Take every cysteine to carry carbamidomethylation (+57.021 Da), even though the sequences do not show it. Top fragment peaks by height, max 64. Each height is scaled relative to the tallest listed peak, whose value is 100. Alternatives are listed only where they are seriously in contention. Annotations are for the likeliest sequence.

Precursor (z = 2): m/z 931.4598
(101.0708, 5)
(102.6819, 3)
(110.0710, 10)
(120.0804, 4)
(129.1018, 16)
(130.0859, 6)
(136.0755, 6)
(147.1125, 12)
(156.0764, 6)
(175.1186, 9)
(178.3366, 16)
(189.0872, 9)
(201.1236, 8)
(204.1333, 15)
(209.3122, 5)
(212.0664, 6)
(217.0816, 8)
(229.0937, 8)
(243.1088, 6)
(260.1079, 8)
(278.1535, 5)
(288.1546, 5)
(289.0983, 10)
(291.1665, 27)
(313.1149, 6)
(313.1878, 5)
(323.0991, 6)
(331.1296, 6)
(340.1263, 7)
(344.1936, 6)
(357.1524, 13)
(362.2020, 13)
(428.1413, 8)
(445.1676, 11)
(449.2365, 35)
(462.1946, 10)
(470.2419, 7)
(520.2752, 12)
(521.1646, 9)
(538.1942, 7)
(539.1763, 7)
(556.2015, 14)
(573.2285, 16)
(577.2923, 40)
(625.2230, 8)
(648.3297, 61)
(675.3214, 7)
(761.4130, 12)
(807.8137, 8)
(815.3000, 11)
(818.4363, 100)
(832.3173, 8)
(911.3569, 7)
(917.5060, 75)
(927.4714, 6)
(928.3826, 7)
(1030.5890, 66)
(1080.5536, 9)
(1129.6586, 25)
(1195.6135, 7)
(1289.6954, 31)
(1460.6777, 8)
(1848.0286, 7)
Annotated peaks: {"101.0708": "imm Q", "129.1018": "y1-H2O", "130.0859": "y1-NH3", "147.1125": "y1", "189.0872": "a2", "204.1333": "y2", "217.0816": "b2", "229.0937": "NN internal", "243.1088": "NQ internal", "260.1079": "CV internal", "289.0983": "QC internal", "291.1665": "y3", "313.1149": "b3-H2O", "313.1878": "IAGA internal", "331.1296": "b3", "344.1936": "y4-H2O", "357.1524": "NNQ internal", "362.2020": "y4", "428.1413": "b4-NH3", "445.1676": "b4", "449.2365": "y5", "520.2752": "y6", "556.2015": "b5-NH3", "573.2285": "b5", "577.2923": "y7", "648.3297": "y8", "761.4130": "y9", "815.3000": "b7-NH3", "818.4363": "y10", "832.3173": "b7", "917.5060": "y11", "928.3826": "b8-NH3", "1030.5890": "y12", "1129.6586": "y13", "1289.6954": "y14"}
Proposed peptide: SENNQCVIVGIAGASASGK
Estimated confidence: 0.99
Next best: none close
Elemental formula: C75H128N24O29S; Mass error: +2.7 ppm; Backbone bonds with an ion: 17 of 18; Species: Vibrio cholerae

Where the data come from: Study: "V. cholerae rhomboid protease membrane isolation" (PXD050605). Sample origin: Vibrio cholerae O1 biovar El Tor str. N16961. Cells lysed by French Press, membranes pelleted by ultracentrifugation, SDS-PAGE gel cut into 10 bands, in-gel trypsin digestion, nanoLC-MS/MS on Orbitrap Fusion Lumos, data-dependent acquisition. Experimental condition: strain: N16961; material: membrane fraction; fraction: gel band 10. The protease here was trypsin. Note that the instrument was Orbitrap Fusion Lumos.